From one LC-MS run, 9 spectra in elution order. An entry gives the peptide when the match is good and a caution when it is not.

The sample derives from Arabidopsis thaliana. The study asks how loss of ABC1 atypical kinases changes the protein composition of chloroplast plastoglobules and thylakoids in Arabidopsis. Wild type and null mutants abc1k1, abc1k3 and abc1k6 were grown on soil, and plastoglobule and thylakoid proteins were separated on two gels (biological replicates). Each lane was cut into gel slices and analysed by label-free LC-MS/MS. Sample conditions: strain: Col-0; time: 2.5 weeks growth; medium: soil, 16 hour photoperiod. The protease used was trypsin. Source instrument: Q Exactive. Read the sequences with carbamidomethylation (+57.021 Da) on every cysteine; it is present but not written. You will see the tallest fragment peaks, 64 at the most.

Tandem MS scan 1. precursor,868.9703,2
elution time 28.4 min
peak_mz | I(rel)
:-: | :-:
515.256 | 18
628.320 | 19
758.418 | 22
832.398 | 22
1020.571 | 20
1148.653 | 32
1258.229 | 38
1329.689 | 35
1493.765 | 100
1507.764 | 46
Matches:
  TKTEEKYVISGWAPK, probability 90%
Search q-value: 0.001 | Residues whose order the peaks leave open: T1-K2, T3-E5, Y7-V8, I9-A13, P14-K15
Assigned peaks:
  1493.765 b13
  1507.764 y13
  1148.653 y10
  758.418 y7
  1020.571 y9
  628.320 y6-NH3

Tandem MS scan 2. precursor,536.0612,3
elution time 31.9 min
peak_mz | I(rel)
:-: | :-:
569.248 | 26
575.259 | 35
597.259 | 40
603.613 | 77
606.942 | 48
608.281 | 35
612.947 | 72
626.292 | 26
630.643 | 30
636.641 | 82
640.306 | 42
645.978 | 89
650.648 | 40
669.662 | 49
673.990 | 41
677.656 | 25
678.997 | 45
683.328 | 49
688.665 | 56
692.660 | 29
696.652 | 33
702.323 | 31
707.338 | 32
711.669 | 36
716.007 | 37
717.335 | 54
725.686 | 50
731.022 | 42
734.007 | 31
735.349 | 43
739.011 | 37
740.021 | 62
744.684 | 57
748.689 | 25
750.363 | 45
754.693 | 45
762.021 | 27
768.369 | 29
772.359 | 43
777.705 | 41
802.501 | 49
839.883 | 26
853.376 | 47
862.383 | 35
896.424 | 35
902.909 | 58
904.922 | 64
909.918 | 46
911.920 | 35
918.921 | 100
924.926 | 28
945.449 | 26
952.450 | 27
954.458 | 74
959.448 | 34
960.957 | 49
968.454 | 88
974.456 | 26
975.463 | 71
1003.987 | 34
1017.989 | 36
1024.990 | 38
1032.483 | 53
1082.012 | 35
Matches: not identified

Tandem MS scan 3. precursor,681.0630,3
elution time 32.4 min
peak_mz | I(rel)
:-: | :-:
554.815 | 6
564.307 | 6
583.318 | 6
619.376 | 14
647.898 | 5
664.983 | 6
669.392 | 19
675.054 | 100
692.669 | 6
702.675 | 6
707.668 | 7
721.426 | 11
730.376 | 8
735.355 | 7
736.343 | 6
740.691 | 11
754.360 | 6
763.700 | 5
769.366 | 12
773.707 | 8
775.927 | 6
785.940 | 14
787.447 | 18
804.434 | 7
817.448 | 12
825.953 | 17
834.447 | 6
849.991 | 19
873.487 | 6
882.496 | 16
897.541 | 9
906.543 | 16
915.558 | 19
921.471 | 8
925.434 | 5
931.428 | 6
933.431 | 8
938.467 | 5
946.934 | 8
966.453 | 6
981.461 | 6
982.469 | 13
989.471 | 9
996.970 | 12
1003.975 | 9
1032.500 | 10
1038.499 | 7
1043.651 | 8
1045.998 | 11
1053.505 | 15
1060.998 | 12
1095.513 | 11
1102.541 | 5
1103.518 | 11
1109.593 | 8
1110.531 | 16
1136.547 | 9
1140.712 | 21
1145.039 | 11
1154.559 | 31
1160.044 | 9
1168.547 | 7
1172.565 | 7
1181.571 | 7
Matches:
  QTIKEFGPPKQIAETLIK, probability 99%
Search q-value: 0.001 | From protein: PsbP-like protein 1, chloroplastic (PPL1, P82538) | Protein's organism: Arabidopsis thaliana | Residues whose order the peaks leave open: Q1-T2, Q11-K18
Assigned peaks:
  675.054 prec-H2O+++
  1140.712 y10
  915.558 y8
  849.991 y15++
  825.953 b15-H2O++
  882.496 b16-H2O++
  906.543 y16++
  785.940 y14++
  619.376 y11++
  721.426 y13++
  897.541 y8-H2O
  1043.651 y9
  730.376 b6-NH3
  1109.593 b10-NH3
  804.434 b7
  775.927 b14-NH3++
  554.815 b10-H2O++
  583.318 b5-NH3
  647.898 y12++

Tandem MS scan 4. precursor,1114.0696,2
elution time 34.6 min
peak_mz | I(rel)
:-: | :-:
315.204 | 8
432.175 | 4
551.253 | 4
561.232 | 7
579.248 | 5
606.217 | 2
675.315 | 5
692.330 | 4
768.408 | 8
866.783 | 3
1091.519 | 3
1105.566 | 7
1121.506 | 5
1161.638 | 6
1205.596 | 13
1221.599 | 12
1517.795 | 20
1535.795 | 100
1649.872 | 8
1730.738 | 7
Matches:
  (ac)-MSKTTTHQKHISINSETNK, probability 60%
  something else, probability 40%
Assigned peaks:
  1535.795 b13
  1517.795 b13-H2O
  1205.596 b10-NH3
  768.408 b13++
  1649.872 b14
  1105.566 prec-NH3++
  692.330 b6
  432.175 internal-NSET

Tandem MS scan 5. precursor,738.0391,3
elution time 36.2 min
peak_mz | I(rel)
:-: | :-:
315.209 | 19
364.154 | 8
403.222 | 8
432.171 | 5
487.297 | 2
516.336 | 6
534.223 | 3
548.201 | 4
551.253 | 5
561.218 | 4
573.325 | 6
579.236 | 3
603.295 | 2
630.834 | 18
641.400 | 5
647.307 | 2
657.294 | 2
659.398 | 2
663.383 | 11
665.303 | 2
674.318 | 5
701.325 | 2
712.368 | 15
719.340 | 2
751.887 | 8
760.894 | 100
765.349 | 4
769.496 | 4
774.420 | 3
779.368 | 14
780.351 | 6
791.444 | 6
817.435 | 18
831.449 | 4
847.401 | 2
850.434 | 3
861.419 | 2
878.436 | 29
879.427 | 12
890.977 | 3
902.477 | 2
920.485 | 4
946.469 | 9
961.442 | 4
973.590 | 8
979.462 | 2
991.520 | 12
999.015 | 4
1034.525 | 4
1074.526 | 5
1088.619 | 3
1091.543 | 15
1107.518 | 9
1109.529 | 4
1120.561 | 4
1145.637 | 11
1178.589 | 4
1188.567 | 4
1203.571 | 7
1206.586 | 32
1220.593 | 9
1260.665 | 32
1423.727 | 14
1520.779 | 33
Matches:
  LGEHNIDVLEGNEQFINAAK with an M+1 precursor, probability 85%
  something else, probability 15%
Residues whose order the peaks leave open: L1-N5, I6-D7, F15-K20
Assigned peaks:
  878.436 b8
  1091.543 y10
  779.368 b7
  879.427 y16-NH3++
  991.520 b9
  663.383 y6
  1220.593 y11
  1203.571 y11-NH3
  791.444 y7
  1074.526 y10-NH3
  551.253 b5
  1120.561 b10
  1034.525 y9
  920.485 y8
  774.420 y7-NH3
  534.223 b5-NH3
  861.419 b8-NH3
  647.307 b6-NH3
  902.477 y8-H2O

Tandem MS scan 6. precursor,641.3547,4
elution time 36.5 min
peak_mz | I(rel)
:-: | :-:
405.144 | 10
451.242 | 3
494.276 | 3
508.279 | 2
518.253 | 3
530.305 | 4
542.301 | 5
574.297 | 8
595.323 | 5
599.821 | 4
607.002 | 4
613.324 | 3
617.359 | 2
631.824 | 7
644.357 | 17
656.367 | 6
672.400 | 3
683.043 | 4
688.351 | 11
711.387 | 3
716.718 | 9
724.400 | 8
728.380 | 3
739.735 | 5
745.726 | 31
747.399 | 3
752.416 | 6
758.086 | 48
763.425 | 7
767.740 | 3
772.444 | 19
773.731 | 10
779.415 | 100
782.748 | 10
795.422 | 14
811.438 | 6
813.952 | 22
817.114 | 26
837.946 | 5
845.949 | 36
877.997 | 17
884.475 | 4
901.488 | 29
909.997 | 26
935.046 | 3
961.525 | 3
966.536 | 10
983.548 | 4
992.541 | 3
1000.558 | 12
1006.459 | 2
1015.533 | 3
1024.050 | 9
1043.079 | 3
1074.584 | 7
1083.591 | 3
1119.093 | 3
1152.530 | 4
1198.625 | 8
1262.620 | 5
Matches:
  LLTSTDIKTTLLDM(ox)VEKNQINR, probability 99%
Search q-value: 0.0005 | Residues whose order the peaks leave open: Q19-R22
Assigned peaks:
  779.415 y20+++
  845.949 y14++
  745.726 y19+++
  901.488 y7
  909.997 y15++
  817.114 y21+++
  813.952 y14-CH4SO++
  772.444 y6
  644.357 y5
  877.997 y15-CH4SO++
  795.422 y13++
  1000.558 y8
  688.351 y11++
  966.536 y16++
  1024.050 y17++
  716.718 y18+++
  1198.625 y10-CH4SO
  574.297 y9++
  1074.584 b10
  763.425 y13-CH4SO++
  542.301 y9-CH4SO++
  1262.620 y10
  607.002 y15+++
  530.305 y4
  683.043 y17+++
  884.475 y7-NH3
  1083.591 y9-CH4SO
  451.242 y7++
  1015.533 y17-NH3++
  613.324 b6-H2O

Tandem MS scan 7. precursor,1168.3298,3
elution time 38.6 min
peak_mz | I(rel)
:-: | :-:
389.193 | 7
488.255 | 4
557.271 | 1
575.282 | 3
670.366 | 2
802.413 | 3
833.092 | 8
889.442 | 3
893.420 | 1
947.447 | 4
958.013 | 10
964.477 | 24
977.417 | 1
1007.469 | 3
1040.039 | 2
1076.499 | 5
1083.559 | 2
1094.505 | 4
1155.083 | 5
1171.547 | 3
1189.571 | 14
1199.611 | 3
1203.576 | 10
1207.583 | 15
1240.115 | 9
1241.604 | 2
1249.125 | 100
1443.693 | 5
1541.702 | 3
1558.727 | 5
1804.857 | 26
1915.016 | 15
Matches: unassigned

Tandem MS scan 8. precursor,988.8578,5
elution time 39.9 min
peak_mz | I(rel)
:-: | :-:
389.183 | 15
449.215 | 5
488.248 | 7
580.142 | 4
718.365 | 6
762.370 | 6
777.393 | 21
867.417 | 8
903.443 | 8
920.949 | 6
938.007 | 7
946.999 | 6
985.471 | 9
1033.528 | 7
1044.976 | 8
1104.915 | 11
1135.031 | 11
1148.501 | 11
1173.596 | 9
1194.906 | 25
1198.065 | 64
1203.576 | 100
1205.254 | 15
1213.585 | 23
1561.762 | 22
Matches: not identified

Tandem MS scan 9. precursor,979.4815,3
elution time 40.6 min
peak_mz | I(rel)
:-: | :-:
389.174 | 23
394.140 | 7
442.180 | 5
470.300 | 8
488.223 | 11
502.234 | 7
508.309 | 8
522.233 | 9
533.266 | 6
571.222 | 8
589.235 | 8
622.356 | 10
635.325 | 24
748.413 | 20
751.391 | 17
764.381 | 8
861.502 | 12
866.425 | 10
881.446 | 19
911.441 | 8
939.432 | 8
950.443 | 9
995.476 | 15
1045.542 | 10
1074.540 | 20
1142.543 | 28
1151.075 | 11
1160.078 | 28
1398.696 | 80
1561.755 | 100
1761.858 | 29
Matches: none found
Seems to contain ions of: IIKDFMIQGGDFTEGNGTGGISIYGAKFEDENFTLK/4 at m/z 978.98, with b4 470.300, y5 622.356, y7 866.425, y9 1142.543, y12 1398.696, y13 1561.755